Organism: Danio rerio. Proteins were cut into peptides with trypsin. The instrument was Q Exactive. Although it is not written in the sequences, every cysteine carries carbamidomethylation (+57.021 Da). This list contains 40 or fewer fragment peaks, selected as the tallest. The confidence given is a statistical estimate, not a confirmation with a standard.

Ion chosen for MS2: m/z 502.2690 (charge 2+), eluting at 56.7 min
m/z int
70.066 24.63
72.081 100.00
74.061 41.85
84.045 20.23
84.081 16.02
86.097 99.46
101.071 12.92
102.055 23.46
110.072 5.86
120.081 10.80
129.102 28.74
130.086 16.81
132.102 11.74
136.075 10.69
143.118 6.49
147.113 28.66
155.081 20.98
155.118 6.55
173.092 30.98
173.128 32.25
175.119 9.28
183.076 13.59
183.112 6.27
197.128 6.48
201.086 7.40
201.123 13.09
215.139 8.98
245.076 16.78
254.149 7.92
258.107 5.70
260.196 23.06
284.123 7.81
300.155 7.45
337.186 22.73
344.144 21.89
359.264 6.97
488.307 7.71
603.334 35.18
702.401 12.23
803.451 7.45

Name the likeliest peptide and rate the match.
{"EATVDEVIK": "99%"}

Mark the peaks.
72.081 → imm. V
74.061 → imm. T
84.045 → imm. E-H2O
84.081 → imm. K-NH3
86.097 → imm. L/I
102.055 → a1+
129.102 → y1-H2O+
130.086 → y1-NH3+
147.113 → y1+
173.092 → a2+
173.128 → internal-TV-CO
183.076 → b2-H2O+
183.112 → internal-TV-H2O
201.086 → b2+
201.123 → internal-TV
245.076 → internal-DE
260.196 → y2+
284.123 → b3-H2O+
344.144 → internal-VDE
359.264 → y3+
488.307 → y4+
603.334 → y5+
702.401 → y6+
803.451 → y7+

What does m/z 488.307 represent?
The peak at m/z 488.307 is the ion y4+, which here means the last 4 residues (EVIK), charge 1+.

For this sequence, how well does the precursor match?
The m/z should be 502.2689 in theory, so the error is +0.1 ppm.

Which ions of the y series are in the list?
y1, y2, y3, y4, y5, y6 and y7.

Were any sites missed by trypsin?
None.